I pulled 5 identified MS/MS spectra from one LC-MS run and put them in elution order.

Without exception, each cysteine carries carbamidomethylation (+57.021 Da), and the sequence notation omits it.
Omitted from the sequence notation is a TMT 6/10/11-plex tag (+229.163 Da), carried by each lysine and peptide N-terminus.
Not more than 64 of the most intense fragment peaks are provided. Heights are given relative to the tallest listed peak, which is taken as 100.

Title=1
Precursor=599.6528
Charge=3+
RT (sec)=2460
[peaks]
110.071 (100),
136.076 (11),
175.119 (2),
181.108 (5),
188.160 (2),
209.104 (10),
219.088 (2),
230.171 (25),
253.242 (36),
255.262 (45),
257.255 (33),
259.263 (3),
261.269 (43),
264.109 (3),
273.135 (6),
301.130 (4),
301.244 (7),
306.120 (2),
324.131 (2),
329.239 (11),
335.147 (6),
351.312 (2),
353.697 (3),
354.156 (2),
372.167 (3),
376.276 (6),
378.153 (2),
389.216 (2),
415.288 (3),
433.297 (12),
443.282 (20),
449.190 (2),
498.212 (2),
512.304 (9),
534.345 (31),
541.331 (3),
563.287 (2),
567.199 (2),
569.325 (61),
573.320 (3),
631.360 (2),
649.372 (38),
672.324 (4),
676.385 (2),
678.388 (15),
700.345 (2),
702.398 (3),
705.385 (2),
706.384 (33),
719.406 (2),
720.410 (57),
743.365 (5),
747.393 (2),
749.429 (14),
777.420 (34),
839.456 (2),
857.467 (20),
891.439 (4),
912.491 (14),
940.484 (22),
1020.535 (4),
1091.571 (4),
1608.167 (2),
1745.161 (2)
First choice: VNS[Dehydrated]GHAYHADTGK
Conf.: 0.90
Molecular formula: C73[13C]8H123N21[15N]2O23
Precursor mass error: -0.3 ppm
Bonds covered: 12 of 12
Stretches of unproven order: none
What each peak is:
y1: 376.276
y2: 433.297
y3: 534.345
y4: 649.372
y5: 720.410
y6: 857.467
y7: 1020.535
y8: 1091.571
b1: 329.239
b2: 443.282
b3: 512.304
b4: 569.325
b5: 706.384
b5^2+: 353.697
b6: 777.420
b6^2+: 389.216
b7: 940.484
y4-H2O: 631.360
y5-H2O: 702.398
y6-H2O: 839.456
a1: 301.244
a2: 415.288
a4: 541.331
a5: 678.388
a6: 749.429
a7: 912.491
int(HA-CO): 181.108
int(HA): 209.104
int(S[Dehydrated]GH): 264.109
int(YH-CO): 273.135
int(YH): 301.130
int(HAD): 324.131
int(S[Dehydrated]GHA): 335.147
int(HAY): 372.167
int(NS[Dehydrated]GH): 378.153
Imm-H: 110.071
Imm-Y: 136.076
tag ion: 230.171

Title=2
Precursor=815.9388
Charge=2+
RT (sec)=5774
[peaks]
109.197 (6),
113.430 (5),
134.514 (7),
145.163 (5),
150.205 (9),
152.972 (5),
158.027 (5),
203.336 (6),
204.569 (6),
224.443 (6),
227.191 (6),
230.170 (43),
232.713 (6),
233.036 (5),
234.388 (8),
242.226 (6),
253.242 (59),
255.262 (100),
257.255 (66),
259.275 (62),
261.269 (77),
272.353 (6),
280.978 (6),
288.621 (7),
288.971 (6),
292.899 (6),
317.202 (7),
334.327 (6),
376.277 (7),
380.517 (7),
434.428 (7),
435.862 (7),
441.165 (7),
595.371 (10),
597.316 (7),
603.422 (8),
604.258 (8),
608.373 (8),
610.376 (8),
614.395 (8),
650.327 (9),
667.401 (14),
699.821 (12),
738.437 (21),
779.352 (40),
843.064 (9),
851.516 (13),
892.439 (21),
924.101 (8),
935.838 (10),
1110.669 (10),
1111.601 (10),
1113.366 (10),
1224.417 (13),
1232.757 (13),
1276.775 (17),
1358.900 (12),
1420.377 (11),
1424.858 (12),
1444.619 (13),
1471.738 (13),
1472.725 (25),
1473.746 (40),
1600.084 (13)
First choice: STCSNIAGSFK as its M+1 isotope
Conf.: 0.85
Molecular formula: C64[13C]8H118N16[15N]2O22S
Bonds covered: 6 of 10
Stretches of unproven order: T2-N5, S9-F10
What each peak is:
y1: 376.277
y3: 610.376
y4: 667.401
y5: 738.437
y6: 851.516
b1: 317.202
b5: 779.352
b6: 892.439
tag ion: 230.170

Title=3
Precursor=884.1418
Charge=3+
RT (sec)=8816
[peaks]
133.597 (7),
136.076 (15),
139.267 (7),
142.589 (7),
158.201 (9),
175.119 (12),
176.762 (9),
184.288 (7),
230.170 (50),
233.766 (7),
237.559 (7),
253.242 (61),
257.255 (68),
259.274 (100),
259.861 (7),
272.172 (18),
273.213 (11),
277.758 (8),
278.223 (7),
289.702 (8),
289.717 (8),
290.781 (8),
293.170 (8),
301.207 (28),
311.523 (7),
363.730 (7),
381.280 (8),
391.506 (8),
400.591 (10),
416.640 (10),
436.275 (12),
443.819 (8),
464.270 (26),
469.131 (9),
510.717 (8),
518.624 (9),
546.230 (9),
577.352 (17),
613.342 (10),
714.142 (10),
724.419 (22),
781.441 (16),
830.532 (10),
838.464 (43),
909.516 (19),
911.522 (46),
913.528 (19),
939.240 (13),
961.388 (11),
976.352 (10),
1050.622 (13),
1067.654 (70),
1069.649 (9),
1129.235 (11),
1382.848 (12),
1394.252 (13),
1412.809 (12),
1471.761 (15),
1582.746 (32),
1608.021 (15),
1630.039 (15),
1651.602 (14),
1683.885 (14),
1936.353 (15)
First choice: AYLFGGLANDSEDPKNNIPR as its M+1 isotope
Conf.: 0.99
Molecular formula: C112[13C]8H187N29[15N]2O36
Bonds covered: 10 of 19
Organism: Mytilus galloprovincialis
Stretches of unproven order: L7-D13, P14-K15, N16-I18
What each peak is:
y1: 175.119
y2: 272.172
y5: 613.342
y7: 1067.654
b1: 301.207
b2: 464.270
b3: 577.352
b4: 724.419
b5: 781.441
b6: 838.464
b13: 1582.746
y7-NH3: 1050.622
a1: 273.213
a2: 436.275
Imm-Y: 136.076
tag ion: 230.170

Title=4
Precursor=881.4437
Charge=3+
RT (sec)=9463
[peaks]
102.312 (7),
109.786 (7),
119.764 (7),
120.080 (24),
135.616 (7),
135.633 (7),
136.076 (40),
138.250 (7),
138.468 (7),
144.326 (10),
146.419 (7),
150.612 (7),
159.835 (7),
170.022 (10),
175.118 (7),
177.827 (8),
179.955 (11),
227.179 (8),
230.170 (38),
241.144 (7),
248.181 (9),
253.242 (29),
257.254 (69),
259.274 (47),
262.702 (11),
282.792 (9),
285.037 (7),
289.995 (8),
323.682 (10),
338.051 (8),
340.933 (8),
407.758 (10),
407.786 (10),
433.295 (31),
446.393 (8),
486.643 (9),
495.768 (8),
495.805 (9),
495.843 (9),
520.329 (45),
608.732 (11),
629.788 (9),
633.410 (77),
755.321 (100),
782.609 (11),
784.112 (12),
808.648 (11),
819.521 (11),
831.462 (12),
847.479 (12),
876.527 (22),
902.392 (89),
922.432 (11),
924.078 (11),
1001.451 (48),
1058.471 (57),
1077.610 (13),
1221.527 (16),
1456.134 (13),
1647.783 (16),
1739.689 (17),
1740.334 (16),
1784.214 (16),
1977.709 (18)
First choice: SYCDFVGYTATANSGSVLSGK
Conf.: 0.99
Molecular formula: C110[13C]8H182N26[15N]2O38S
Precursor mass error: -0.3 ppm
Bonds covered: 11 of 20
Stretches of unproven order: S1-D4, T9-A12, N13-S14, S16-V17, G20-K21
What each peak is:
y2: 433.295
y3: 520.329
y4: 633.410
y6: 819.521
y7: 876.527
y9: 1077.610
b4: 755.321
b5: 902.392
b6: 1001.451
b7: 1058.471
b8: 1221.527
Imm-F: 120.080
Imm-Y: 136.076
tag ion: 230.170

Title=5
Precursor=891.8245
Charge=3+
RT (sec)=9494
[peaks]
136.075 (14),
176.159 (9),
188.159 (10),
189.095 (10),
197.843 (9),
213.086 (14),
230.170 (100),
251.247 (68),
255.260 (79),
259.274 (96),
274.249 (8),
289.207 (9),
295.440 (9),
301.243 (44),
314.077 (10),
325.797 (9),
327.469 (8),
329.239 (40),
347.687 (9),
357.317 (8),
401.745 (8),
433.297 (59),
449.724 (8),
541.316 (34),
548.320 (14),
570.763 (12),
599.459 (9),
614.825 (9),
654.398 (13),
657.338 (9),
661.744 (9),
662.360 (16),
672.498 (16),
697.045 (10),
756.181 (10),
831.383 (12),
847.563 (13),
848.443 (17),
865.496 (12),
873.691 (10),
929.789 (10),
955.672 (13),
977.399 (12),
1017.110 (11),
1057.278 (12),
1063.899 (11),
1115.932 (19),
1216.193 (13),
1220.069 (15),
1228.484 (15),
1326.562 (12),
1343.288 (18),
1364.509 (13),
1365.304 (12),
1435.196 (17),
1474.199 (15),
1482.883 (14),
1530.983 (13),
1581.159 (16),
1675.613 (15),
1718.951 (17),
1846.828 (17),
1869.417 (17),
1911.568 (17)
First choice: VPDIPIKNFNNDWNN[Deamidated]GK
Conf.: 0.99
Molecular formula: C113[13C]12H192N27[15N]3O34
Precursor mass error: -0.5 ppm
Bonds covered: 8 of 16
Stretches of unproven order: P2-D3, P5-F9, N10-D12, G16-K17
What each peak is:
y2: 433.297
y3: 548.320
y4: 662.360
y5: 848.443
b1: 329.239
b3: 541.316
b4: 654.398
b9: 1482.883
a1: 301.243
tag ion: 230.170

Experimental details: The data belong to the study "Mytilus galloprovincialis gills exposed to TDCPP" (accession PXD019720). The analysed material came from Mytilus galloprovincialis. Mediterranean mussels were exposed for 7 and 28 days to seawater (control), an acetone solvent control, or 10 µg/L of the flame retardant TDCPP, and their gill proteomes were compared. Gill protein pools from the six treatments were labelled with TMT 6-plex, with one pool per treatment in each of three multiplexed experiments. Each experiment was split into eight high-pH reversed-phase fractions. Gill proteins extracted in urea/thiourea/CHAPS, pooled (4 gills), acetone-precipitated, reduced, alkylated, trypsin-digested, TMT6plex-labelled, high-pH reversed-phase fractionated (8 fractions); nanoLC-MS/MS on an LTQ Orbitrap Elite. Proteins were cut into peptides with trypsin. MS instrument: LTQ Orbitrap Elite.